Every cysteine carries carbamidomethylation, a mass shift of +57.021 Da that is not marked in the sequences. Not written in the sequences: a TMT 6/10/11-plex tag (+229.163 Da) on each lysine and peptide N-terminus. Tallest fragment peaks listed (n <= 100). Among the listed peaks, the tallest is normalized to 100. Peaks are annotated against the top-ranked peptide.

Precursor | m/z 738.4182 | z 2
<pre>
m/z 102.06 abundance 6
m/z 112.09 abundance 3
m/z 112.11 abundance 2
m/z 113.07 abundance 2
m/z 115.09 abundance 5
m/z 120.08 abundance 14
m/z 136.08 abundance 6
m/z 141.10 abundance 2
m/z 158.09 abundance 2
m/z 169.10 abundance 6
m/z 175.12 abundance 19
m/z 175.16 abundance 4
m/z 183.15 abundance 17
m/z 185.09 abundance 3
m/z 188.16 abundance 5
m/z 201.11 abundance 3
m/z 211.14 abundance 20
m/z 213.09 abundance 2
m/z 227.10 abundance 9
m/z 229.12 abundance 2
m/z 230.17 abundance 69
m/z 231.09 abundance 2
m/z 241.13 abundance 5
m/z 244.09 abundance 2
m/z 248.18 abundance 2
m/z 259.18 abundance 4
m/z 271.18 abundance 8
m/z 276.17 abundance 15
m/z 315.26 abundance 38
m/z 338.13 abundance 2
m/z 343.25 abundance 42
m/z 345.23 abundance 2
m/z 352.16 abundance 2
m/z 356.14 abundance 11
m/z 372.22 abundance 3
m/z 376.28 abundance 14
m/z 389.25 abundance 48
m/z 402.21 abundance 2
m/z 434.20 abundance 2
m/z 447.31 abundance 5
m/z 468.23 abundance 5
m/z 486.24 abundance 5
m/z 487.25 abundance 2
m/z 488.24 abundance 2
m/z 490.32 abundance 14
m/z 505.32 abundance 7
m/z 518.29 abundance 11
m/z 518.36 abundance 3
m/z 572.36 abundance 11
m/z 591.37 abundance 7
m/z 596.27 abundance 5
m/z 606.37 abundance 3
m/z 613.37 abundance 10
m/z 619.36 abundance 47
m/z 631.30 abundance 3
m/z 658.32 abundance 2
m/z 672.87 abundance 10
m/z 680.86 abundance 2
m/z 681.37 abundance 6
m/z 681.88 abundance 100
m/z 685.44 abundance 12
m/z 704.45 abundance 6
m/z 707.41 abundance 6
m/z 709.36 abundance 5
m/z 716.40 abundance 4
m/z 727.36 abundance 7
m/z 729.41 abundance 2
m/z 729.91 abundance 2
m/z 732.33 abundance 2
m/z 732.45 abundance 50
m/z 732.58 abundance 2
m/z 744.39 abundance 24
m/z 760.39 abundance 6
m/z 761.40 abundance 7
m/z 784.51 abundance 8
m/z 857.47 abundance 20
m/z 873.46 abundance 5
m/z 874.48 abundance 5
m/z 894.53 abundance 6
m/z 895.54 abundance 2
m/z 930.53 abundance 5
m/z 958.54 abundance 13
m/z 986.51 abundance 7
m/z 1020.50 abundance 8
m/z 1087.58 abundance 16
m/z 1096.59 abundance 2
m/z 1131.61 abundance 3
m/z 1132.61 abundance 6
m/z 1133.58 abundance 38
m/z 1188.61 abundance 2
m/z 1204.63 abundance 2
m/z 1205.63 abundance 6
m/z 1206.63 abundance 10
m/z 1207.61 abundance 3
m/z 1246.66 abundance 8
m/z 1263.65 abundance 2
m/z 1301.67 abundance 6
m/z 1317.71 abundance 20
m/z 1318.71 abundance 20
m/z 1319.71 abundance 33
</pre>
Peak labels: 102.06 (Imm-E); 112.09 (Imm-R-NH3); 120.08 (Imm-F); 183.15 (internal-LP-CO); 211.14 (internal-LP); 213.09 (internal-ET-H2O); 227.10 (internal-PE); 230.17 (cleaved tag); 231.09 (internal-ET); 271.18 (y2-NH3); 315.26 (a1); 338.13 (internal-PEE-H2O); 343.25 (b1); 356.14 (internal-PEE); 372.22 (y3-NH3); 389.25 (y3); 490.32 (b2); 591.37 (a3); 619.36 (b3); 672.87 (b9++); 704.45 (a4); 727.36 (y6-NH3); 729.41 (p-H2O++); 729.91 (p-NH3++); 732.45 (b4); 744.39 (y6); 857.47 (y7); 958.54 (b6); 986.51 (y8); 1087.58 (b7); 1133.58 (y9)
Possible sequences:
- IFELPEETRL (99%)
Modified residues: only the fixed ones; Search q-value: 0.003; Source protein: MBL fold metallo-hydrolase (D0Y83_08980, A0A222EUX0)

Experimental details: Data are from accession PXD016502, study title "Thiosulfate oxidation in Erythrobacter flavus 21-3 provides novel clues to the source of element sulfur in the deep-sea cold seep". Sample species: Qipengyuania flava. Sample conditions: strain: 21-3; genome: CP032228; material: cells; genotype: wild type; medium: 2216E marine broth in artificial seawater. Digest: trypsin. Note that the data were acquired on Q Exactive Plus with HCD fragmentation.